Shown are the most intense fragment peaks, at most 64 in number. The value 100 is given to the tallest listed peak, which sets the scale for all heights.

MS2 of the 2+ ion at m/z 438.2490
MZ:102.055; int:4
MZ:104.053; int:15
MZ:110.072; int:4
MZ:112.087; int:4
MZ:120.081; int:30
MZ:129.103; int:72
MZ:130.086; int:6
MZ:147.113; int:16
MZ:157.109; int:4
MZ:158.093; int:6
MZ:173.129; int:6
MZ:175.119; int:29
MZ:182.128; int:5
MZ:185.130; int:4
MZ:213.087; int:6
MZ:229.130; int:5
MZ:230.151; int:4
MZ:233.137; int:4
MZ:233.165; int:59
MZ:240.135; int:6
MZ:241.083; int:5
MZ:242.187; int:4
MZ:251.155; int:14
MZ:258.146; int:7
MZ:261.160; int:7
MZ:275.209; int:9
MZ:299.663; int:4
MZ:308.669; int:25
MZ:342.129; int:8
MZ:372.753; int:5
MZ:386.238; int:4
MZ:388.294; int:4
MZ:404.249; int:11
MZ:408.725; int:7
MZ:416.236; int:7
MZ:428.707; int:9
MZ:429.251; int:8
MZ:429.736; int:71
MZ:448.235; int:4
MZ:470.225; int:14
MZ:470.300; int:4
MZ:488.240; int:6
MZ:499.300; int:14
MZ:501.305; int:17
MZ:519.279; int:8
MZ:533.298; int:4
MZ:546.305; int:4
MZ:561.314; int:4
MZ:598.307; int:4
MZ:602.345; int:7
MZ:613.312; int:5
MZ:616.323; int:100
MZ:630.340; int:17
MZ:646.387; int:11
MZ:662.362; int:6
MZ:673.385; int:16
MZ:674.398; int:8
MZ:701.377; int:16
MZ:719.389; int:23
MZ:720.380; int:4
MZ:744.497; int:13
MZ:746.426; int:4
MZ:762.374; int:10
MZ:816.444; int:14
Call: RGTIAMAR
P(correct): 0.75
Alternative assignments: RGTLAMAR (confidence 0.25)
The sequence fits with Ile and with Leu.
Explained peaks (top candidate): 104.053 = imm. M; 112.087 = imm. R-NH3; 157.109 = y1-H2O; 158.093 = y1-NH3; 175.119 = y1; 229.130 = y2-NH3; 429.736 = prec-NH3²⁺; 448.235 = y4; 499.300 = b5; 561.314 = y5; 602.345 = a6; 613.312 = b6-NH3; 630.340 = b6; 662.362 = y6; 673.385 = a7; 701.377 = b7; 719.389 = y7

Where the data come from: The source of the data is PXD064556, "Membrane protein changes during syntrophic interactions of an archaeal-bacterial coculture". Organisms in this study: Nitratidesulfovibrio vulgaris str. Hildenborough and Methanococcus maripaludis S2. Protease for the digest: trypsin. Tandem mass spectra were obtained on Orbitrap Exploris 480 by means of HCD fragmentation.